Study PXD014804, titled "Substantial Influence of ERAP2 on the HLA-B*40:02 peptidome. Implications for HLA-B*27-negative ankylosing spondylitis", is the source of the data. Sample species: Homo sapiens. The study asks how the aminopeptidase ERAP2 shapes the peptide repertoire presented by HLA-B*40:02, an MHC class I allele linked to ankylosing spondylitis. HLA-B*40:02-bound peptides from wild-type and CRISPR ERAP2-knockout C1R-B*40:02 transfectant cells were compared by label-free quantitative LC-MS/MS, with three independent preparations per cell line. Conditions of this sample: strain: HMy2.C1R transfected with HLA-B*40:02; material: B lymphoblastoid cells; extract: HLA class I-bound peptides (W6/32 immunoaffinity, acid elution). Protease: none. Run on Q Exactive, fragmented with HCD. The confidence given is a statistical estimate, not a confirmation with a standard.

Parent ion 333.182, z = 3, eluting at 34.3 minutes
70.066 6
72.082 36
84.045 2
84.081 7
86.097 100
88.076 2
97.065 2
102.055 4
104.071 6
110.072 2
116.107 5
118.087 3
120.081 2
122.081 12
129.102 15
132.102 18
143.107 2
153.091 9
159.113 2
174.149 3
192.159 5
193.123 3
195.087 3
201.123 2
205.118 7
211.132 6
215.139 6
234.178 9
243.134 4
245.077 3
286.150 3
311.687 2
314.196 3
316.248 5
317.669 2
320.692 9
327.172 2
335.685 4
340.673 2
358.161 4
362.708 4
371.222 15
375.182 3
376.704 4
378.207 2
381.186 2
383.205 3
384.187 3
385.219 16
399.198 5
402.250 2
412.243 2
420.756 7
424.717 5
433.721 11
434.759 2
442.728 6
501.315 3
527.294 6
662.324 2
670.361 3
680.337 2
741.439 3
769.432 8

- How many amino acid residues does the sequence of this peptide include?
  It contains 9 residues.

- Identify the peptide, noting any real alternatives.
  LEDLKGHSV
How sure: near certain
Alternative assignments: none found

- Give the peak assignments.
  72.082: immonium V, 84.045: immonium E-H2O, 84.081: immonium K-NH3, 86.097: immonium L/I, 102.055: immonium E, 110.072: immonium H, 118.087: y1, 195.087: internal GH, 205.118: y2, 215.139: a2, 243.134: b2, 245.077: internal ED, 311.687: y6-H2O 2+, 320.692: y6 2+, 358.161: b3, 378.207: y7 2+, 381.186: y4-H2O, 399.198: y4, 433.721: y8-H2O 2+, 442.728: y8 2+, 527.294: y5

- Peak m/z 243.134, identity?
  The peak at m/z 243.134 is the ion b2, which here means the first 2 residues (LE), charge 1+.

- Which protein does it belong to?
  DNA replication licensing factor MCM2 (MCM2, P49736), residues 174 to 182.

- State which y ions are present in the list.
  y1, y2, y4, y5, y6, y7 and y8.